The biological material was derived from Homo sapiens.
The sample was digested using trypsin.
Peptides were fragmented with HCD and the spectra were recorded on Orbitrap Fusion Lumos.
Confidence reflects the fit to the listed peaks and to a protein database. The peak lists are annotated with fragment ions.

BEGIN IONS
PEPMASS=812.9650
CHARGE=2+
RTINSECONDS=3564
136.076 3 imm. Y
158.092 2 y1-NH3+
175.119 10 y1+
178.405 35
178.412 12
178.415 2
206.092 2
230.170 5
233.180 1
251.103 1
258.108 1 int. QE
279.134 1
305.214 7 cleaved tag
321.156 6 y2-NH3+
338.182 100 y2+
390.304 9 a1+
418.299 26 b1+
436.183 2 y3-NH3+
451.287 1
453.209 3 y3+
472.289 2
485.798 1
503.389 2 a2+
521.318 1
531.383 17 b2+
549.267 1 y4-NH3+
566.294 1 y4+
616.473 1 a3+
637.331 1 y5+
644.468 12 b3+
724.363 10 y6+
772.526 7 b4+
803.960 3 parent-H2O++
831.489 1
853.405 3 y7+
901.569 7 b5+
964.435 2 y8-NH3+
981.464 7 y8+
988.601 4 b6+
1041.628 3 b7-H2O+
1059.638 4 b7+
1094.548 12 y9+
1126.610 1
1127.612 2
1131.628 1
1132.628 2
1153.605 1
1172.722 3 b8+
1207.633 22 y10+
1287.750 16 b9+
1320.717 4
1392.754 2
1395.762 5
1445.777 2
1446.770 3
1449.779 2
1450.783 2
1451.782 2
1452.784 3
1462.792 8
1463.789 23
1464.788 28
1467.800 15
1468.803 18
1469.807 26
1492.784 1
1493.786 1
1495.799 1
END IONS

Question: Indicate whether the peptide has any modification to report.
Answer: Yes, the following: a TMTpro tag on the N-terminus.

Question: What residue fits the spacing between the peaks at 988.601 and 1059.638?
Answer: A residue mass of 71.037, that of alanine (A), matches the observed gap of 71.037.

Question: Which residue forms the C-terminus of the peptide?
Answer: Arginine, R.

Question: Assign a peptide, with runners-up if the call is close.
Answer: [+304.2071]-IIIQESALDYR
Confidence in the match: confident

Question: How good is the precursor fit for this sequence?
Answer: The calculated m/z is 812.9651, so the error is -0.1 ppm.